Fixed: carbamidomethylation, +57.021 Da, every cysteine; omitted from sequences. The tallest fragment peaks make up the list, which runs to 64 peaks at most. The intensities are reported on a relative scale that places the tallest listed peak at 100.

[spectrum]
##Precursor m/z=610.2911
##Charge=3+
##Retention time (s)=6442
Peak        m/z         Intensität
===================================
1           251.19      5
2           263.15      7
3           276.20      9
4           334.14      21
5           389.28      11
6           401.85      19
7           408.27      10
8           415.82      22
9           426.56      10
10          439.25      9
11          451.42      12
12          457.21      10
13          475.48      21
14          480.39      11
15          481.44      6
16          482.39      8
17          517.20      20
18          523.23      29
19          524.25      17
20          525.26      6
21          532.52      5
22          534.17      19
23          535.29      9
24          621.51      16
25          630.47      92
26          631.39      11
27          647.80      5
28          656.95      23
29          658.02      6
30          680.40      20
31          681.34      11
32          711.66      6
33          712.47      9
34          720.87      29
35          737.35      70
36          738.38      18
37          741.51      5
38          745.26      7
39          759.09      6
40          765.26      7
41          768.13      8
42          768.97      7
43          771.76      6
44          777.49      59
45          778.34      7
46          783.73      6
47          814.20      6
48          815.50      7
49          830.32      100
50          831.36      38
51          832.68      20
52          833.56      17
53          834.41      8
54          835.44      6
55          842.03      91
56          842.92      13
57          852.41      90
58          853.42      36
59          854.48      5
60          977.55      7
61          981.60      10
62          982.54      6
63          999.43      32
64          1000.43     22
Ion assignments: 251.19 b2 | 276.20 y2 | 334.14 b3-H2O or b6++ | 389.28 y3 | 415.82 b7++ | 426.56 y7++ | 439.25 b4 | 480.39 b8-H2O++ | 517.20 y4 | 630.47 y10++ | 647.80 b11-H2O++ | 656.95 b11++ | 680.40 y5 | 681.34 y5 13C | 720.87 b12++ | 737.35 y6 | 738.38 y6 13C | 777.49 b13++ | 830.32 b7 | 831.36 b7 13C | 842.03 b14++ | 852.41 y7 | 853.42 y7 13C | 977.55 b8 | 999.43 y8 | 1000.43 y8 13C
ID: HITSMPYFDGYQLEK (99%)
PTMs: none
Formula: C84H121N19O25S
Monoisotopic mass: 1827.8502 Da
Intensity explained: 69%
Backbone bonds with an ion: 11 of 14
Source protein: PLD phosphodiesterase domain-containing protein (B9G79_12495, A0A1Z3NA63)
Protein positions: 554-568
Taxon: Bdellovibrio bacteriovorus
Precursor neutral mass: 1827.851 Da
Residues whose order the peaks leave open: H1-I2, T3-S4, P6-Y7

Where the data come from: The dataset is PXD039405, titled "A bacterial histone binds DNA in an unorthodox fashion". The sample: organism: Bdellovibrio bacteriovorus; material: cells; extract: sucrose gradient top fraction (soluble cytosolic proteins); method: LTQ Orbitrap Velos, CID, 120 min stepped gradient. Proteins were subjected to digestion with trypsin. Tandem mass spectra were obtained by CID. The fragment scans are low resolution (about ±0.5 m/z).